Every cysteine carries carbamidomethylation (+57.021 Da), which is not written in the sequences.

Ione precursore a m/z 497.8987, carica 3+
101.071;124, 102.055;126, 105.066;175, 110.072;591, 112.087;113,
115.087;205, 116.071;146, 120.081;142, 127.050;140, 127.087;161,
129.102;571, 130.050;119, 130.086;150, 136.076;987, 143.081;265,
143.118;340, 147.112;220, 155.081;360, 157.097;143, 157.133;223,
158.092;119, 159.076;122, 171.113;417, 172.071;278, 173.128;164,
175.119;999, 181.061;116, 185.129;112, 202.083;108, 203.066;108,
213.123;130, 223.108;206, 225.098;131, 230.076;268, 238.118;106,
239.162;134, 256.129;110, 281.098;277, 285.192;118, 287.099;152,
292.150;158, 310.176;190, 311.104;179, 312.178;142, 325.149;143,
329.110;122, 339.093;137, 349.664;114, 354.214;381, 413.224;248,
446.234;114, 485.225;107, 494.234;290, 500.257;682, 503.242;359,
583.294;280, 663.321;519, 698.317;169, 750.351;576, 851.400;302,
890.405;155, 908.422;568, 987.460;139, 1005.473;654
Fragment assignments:
m/z 175.119: y1+
m/z 312.178: y2+
m/z 413.224: y3+
m/z 500.257: y4+
m/z 663.321: y5+
m/z 750.351: y6+
m/z 851.400: y7+
m/z 908.422: y8+
m/z 1005.473: y9+
m/z 503.242: y9++
m/z 171.113: b2+
m/z 158.092: y1-NH3+
m/z 890.405: y8-H2O+
m/z 987.460: y9-H2O+
m/z 494.234: y9-H2O++
m/z 143.118: a2+
m/z 127.087: internal PG-CO
m/z 155.081: internal PG
m/z 159.076: internal GT
m/z 172.071: internal GN
m/z 202.083: internal ND-CO
m/z 203.066: internal DS
m/z 230.076: internal ND
m/z 238.118: internal PGT-H2O
m/z 256.129: internal PGT
m/z 287.099: internal GND
m/z 110.072: immonium H
m/z 112.087: immonium R-NH3
m/z 136.076: immonium Y
Best match: LGNDSPGTSYSTHR (confidence 0.99)
Modified residues: none; Monoisotopic mass: 1490.6750 Da; Error: -0.5 ppm; Observed mass: 1490.674 Da

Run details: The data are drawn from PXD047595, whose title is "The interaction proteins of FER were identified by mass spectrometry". The origin of the sample is Arabidopsis thaliana. Recorded for this sample: genotype: FER-GFP transgenic; treatment: FER-GFP pull-down. Protease: trypsin. Spectra from Q Exactive Plus, fragmentation method HCD.